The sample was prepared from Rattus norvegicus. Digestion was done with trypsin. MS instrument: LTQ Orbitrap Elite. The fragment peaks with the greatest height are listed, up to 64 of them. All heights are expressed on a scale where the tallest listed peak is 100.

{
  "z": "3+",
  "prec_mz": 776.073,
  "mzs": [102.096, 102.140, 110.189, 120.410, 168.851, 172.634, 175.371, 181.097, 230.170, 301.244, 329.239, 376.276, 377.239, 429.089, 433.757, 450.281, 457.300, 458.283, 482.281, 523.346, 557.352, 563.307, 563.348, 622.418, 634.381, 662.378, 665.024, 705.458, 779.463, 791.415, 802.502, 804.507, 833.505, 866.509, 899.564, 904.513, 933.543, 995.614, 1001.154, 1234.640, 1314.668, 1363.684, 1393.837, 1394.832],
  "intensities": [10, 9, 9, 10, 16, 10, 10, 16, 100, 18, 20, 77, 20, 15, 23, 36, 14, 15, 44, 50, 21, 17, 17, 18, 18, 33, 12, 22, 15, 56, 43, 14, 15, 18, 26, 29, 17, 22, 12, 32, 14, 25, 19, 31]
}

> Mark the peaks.
230.170 whole tag; 376.276 y1; 377.239 b1; 433.757 y5++; 450.281 y6-CH4SO++; 482.281 y6++; 523.346 y2; 563.307 b3; 622.418 y3; 634.381 a4; 662.378 b4; 705.458 y4-CH4SO; 791.415 b5; 866.509 y5; 899.564 y6-CH4SO; 904.513 b6; 1234.640 b9; 1363.684 b10

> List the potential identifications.
[TMT6plex]-FEGVELNTDEPPM[Oxidation]VFK[TMT6plex]
Probability correct: 0.99
Alternative assignments: -